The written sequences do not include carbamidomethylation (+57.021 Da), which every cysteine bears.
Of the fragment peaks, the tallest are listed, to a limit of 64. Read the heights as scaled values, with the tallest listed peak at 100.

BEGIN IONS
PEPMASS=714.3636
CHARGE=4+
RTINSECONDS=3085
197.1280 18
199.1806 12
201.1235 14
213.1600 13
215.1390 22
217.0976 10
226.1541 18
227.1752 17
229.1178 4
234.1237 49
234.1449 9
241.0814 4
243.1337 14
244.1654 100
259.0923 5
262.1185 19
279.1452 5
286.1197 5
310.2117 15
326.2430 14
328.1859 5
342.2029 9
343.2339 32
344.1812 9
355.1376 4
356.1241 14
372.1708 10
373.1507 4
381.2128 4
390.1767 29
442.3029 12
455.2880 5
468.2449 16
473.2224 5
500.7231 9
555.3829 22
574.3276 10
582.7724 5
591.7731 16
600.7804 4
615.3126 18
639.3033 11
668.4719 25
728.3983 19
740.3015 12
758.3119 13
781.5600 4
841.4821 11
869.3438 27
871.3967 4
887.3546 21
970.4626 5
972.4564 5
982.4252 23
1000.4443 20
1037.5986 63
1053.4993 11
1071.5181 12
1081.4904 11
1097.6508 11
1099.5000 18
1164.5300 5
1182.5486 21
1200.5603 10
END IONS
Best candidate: EPRPM(diox)DELVTLEEADGGSDILLVVPK (30%); or something else (70%)
Measured neutral mass: 2853.425 Da
Peak labels:
197.1280 → int. VP
199.1806 → int. IL-CO
201.1235 → int. VT
213.1600 → int. LV
215.1390 → int. TL
226.1541 → y2-H2O
227.1752 → int. IL
229.1178 → int. DI
241.0814 → int. EE-H2O
243.1337 → int. EL
244.1654 → y2
259.0923 → int. EE
326.2430 → int. LLV
342.2029 → int. ELV
343.2339 → y3
344.1812 → int. TLE
442.3029 → y4
455.2880 → int. DILL
473.2224 → int. TLEE
500.7231 → b8++
555.3829 → y5
591.7731 → b10-H2O++
600.7804 → b10++
668.4719 → y6
740.3015 → b6-H2O
758.3119 → b6
781.5600 → y7
869.3438 → b7-H2O
887.3546 → b7
982.4252 → b8-H2O
1000.4443 → b8
1071.5181 → a9
1081.4904 → b9-H2O
1097.6508 → y11
1099.5000 → b9
1182.5486 → b10-H2O
1200.5603 → b10

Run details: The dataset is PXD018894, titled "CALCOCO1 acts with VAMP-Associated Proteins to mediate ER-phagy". The sample was taken from Homo sapiens. Recorded for this sample: strain: Flp-In T-REx HEK293; material: cell lysate; genotype: stable expression of EGFP-CALCOCO1; treatment: bait: EGFP-CALCOCO1; extract: GFP immunoprecipitate. The sample was digested using trypsin. Spectra were acquired by HCD fragmentation; the instrument was Q Exactive.